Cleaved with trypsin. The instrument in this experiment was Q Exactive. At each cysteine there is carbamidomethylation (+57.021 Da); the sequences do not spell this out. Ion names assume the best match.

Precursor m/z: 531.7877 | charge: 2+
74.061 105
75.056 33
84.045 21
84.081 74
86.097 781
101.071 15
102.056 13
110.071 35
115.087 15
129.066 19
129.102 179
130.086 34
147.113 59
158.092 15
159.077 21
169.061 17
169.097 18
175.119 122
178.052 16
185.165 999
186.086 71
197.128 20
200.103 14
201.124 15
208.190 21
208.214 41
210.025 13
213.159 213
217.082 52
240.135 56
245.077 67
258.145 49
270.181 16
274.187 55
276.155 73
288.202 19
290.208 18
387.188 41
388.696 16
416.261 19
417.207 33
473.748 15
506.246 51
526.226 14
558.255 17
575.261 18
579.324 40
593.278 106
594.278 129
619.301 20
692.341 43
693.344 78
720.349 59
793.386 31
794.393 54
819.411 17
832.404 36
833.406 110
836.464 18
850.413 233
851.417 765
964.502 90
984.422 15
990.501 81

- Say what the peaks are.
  {"imm. T": 74.061, "imm. E-H2O": 84.045, "imm. K-NH3": 84.081, "imm. L/I": 86.097, "imm. E": 102.056, "y1-H2O": 129.102, "y1-NH3": 130.086, "y1": 147.113, "int(GT)": 159.077, "a2": 185.165, "int(TV)": 201.124, "b2": 213.159, "y2-H2O": 258.145, "b3": 270.181, "y2": 276.155, "y3-H2O": 387.188, "y4": 506.246, "y5": 593.278, "y6": 692.341, "y7": 793.386, "y8-H2O": 832.404, "y8": 850.413}

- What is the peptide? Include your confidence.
  1. VIGTVSTEEK [confident, 99%]

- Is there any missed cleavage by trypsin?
  It has none.

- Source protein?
  NADPH:quinone reductase and related Zn-dependent oxidoreductase (RAM_14320, A0A9R0NVE0), residues 161 to 170.

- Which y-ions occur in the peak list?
  y1, y2, y4, y5, y6, y7 and y8.